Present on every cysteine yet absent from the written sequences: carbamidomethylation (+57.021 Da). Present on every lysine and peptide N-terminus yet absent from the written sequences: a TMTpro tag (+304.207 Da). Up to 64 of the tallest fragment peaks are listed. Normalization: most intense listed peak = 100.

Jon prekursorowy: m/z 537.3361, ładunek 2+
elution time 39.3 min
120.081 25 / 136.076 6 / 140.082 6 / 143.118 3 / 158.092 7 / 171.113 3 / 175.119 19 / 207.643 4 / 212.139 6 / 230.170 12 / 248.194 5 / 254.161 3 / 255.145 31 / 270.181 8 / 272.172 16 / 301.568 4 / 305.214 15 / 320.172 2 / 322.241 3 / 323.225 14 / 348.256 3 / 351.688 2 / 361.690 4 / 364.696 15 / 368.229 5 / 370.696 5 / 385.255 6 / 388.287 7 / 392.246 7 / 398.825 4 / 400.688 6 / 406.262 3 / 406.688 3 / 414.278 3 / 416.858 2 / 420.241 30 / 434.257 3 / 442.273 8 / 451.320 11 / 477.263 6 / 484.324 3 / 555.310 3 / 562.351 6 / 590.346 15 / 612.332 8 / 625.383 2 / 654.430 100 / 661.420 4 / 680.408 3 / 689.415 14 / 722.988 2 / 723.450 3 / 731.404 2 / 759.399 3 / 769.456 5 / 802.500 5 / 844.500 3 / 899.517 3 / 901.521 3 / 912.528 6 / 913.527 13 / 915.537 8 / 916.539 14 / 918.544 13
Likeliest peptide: DGIVPLR (uncertain) or DGLVLPR (outside chance) or DGLVPLR (outside chance)
Observed mass: 1072.658 Da
Fragment ions (best match):
175.119,y_1
385.255,y_3
484.324,y_4
654.430,y_6
420.241,b_1
477.263,b_2
590.346,b_3
689.415,b_4
158.092,y_1-NH3
368.229,y_3-NH3
392.246,a_1
562.351,a_3
661.420,a_4
270.181,int(GIV)
305.214,cleaved tag

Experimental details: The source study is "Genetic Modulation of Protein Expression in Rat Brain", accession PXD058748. Organism: Rattus norvegicus. Sample details: material: whole brain. Digestion of the proteins employed trypsin. Acquired on Orbitrap Fusion with HCD.